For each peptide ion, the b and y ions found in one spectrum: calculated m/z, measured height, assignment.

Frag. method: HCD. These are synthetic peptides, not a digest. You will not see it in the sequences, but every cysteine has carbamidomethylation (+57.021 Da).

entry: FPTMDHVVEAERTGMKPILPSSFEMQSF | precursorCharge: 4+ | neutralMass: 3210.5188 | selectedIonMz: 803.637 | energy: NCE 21
> 166.086	40.4 <y1>
> 245.128	4.4 <b2>
> 253.118	100.0 <y2>
> 381.177	7.9 <y3>
> 512.217	3.2 <y4>
> 718.368	15.1 <b19³⁺>
> 719.355	16.6 <y19³⁺>
> 750.719	3.9 <b20³⁺>
> 755.884	4.3 <y13²⁺>
> 762.370	29.1 <y20³⁺>
> 779.729	7.1 <b21³⁺>
> 795.392	32.4 <y21³⁺>
> 808.740	4.1 <b22³⁺>
> 851.390	6.3 <b15²⁺>
> 857.763	11.7 <b23³⁺>
> 900.439	4.9 <y16²⁺>
> 900.777	95.4 <b24³⁺>
> 915.437	4.2 <b16²⁺>
> 944.457	59.2 <b25³⁺>
> 978.490	14.4 <y17²⁺>
> 987.143	97.3 <b26³⁺>
> 1016.154	32.3 <b27³⁺>
> 1020.506	5.5 <b18²⁺>
> 1077.048	12.6 <b19²⁺>
$$$$

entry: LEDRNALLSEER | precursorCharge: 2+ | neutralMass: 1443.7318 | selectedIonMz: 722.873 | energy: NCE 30
> 175.119	40.8 <y1>
> 243.134	4.4 <b2>
> 304.162	54.8 <y2>
> 433.204	8.2 <y3>
> 514.262	6.8 <b4>
> 520.236	6.9 <y4>
> 544.296	54.7 <y9²⁺>
> 601.810	100.0 <y10²⁺>
> 628.305	3.2 <b5>
> 633.320	8.2 <y5>
> 699.342	1.6 <b6>
> 746.404	7.3 <y6>
> 812.426	6.1 <b7>
> 817.441	5.9 <y7>
> 925.510	12.8 <b8>
> 931.484	9.3 <y8>
> 1012.542	4.6 <b9>
> 1141.585	37.1 <b10>
> 1270.627	17.7 <b11>
$$$$

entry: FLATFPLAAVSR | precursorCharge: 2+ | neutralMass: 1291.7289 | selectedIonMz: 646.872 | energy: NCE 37
> 175.119	7.6 <y1>
> 261.160	41.8 <b2>
> 332.197	8.1 <b3>
> 357.219	8.3 <y7²⁺>
> 361.219	3.5 <y3>
> 430.753	1.1 <y8²⁺>
> 432.257	6.1 <y4>
> 433.245	2.7 <b4>
> 503.294	12.0 <y5>
> 573.338	0.5 <y11²⁺>
> 580.313	0.2 <b5>
> 616.378	8.6 <y6>
> 713.430	100.0 <y7>
> 860.499	23.9 <y8>
> 861.487	10.5 <b8>
> 961.547	25.5 <y9>
> 1032.584	39.4 <y10>
> 1145.668	1.7 <y11>
$$$$

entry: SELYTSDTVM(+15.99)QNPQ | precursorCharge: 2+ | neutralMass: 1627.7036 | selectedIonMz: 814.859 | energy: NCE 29
> 147.076	11.6 <y1>
> 217.082	24.9 <b2>
> 244.129	100.0 <y2>
> 330.166	25.7 <b3>
> 358.172	7.9 <y3>
> 486.231	3.6 <y4>
> 493.229	4.7 <b4>
> 594.277	3.7 <b5>
> 633.266	7.1 <y5>
> 681.309	1.7 <b6>
> 732.334	1.2 <y6>
> 833.382	1.0 <y7>
> 897.384	2.9 <b8>
> 948.409	0.6 <y8>
> 996.452	1.7 <b9>
> 1035.441	1.1 <y9>
> 1136.489	1.2 <y10>
> 1143.487	1.9 <b10>
> 1271.546	0.9 <b11>
> 1385.589	2.1 <b12>
$$$$

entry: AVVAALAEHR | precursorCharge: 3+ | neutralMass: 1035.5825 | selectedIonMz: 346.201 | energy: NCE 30
> 156.593	1.6 <y2²⁺>
> 171.113	87.8 <b2>
> 175.119	28.3 <y1>
> 221.114	0.7 <y3²⁺>
> 256.632	8.2 <y4²⁺>
> 270.181	5.2 <b3>
> 312.178	51.7 <y2>
> 313.174	32.8 <y5²⁺>
> 341.218	1.6 <b4>
> 348.693	18.5 <y6²⁺>
> 384.212	14.8 <y7²⁺>
> 433.746	2.7 <y8²⁺>
> 441.220	27.5 <y3>
> 512.258	100.0 <y4>
> 625.342	50.9 <y5>
> 696.379	65.0 <y6>
> 767.416	40.0 <y7>
> 866.484	0.5 <y8>
$$$$